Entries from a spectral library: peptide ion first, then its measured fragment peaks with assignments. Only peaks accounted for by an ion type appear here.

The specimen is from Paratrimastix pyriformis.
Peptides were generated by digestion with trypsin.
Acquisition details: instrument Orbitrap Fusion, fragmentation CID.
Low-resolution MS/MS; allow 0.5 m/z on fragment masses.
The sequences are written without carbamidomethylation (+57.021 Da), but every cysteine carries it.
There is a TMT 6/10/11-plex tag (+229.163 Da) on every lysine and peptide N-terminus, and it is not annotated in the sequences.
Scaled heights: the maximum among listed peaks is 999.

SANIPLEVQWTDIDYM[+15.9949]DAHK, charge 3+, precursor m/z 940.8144
376.34:361 [y1]  477.78:251 [b7++]  502.25:525 [b3]  513.29:384 [y2]  514.12:141 [y2 isotope]  562.93:164 [y7++]
584.40:354 [y3]  615.37:999 [b4]  616.28:355 [b4 isotope]  619.53:459 [y8++]  684.65:343 [b10++]  735.11:123 [b11++]
783.58:123 [b12-H2O++]  846.36:153 [y5]  875.65:226 [y12-H2O++]  1053.62:544 [b8]  1054.54:324 [b8 isotope]  1103.53:250 [y16++]
1124.58:387 [y7]  1181.71:463 [b9]  1182.71:345 [b9 isotope]  1223.48:219 [b19++]  1352.78:142 [y9]  1353.76:149 [y9 isotope]
1453.78:171 [y10]  1583.86:243 [b12]
Probability correct: 99%

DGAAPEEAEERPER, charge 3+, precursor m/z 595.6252
175.09:161 [y1]  279.16:360 [y4++]  334.89:78 [y5-H2O++]  343.68:791 [y5++]  345.24:173 [b1]  401.19:353 [y3]
443.73:684 [y7++]  473.10:288 [b3]  499.31:176 [y8-H2O++]  508.31:917 [y8++]  516.24:71 [a4]  540.24:92 [y4-NH3]
544.29:875 [b4]  545.40:107 [b4 isotope]  557.40:73 [y4]  572.90:96 [y9++]  589.66:303 [precursor-H2O+++]  621.35:160 [y10++]
656.80:87 [y11++]  669.30:134 [y5-NH3]  692.82:362 [b11++ or y12++]  720.81:577 [y13++]  741.28:95 [b12++]  770.53:632 [b6]
798.31:152 [y6-NH3]  805.67:999 [b13++]  899.45:392 [b7]  1099.52:199 [b9]  1100.38:82 [b9 isotope]  1228.55:150 [b10]
Probability correct: 99%